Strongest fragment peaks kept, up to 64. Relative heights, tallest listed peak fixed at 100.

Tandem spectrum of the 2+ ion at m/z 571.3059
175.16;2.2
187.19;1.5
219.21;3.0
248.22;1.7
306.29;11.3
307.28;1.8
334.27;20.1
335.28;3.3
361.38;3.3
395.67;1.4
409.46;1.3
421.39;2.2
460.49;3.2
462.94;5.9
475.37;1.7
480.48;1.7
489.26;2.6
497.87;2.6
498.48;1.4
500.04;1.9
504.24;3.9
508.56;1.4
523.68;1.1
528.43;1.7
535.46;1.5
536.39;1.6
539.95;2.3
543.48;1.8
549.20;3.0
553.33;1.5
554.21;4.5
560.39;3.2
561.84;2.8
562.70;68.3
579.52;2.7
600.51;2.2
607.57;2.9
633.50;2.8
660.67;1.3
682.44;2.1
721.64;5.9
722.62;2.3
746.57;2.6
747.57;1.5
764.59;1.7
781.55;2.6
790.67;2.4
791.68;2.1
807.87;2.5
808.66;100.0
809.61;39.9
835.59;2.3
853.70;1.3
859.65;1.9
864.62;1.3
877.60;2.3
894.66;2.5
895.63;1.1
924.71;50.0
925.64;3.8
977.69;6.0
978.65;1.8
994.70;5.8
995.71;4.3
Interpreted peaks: 306.29 [a2], 334.27 [b2], 361.38 [y3], 421.39 [b3], 460.49 [y4], 562.70 [prec-H2O^2], 607.57 [y5], 682.44 [b5], 721.64 [y6], 722.62 [y6 isotope], 781.55 [b6], 790.67 [y7-H2O], 808.66 [y7], 809.61 [y7 isotope], 877.60 [b7-NH3], 894.66 [b7], 895.63 [b7 isotope], 994.70 [y8], 995.71 [b8]
Putative IDs:
#1 FWSNFVITK | 99%
Mods: none; Formula: C57H80N12O13; Precursor mass error: +0.4 ppm; Matched intensity: 65%; Backbone bonds with an ion: 8 of 8; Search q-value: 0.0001; From protein: glutathione transferase (SELMODRAFT_129344, D8T0R4); Organism: Selaginella moellendorffii; Measured neutral mass: 1140.597 Da

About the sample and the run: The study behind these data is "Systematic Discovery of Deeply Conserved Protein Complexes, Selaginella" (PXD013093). The sample was obtained from Selaginella moellendorffii. The sample: run type: fraction series; material: green tissue; extract: native protein extract, size exclusion chromatography; fraction: SEC fraction 26. Proteins were subjected to digestion with trypsin. The instrument used was Orbitrap Fusion Lumos. MS2 resolution: low (0.5 m/z tolerance).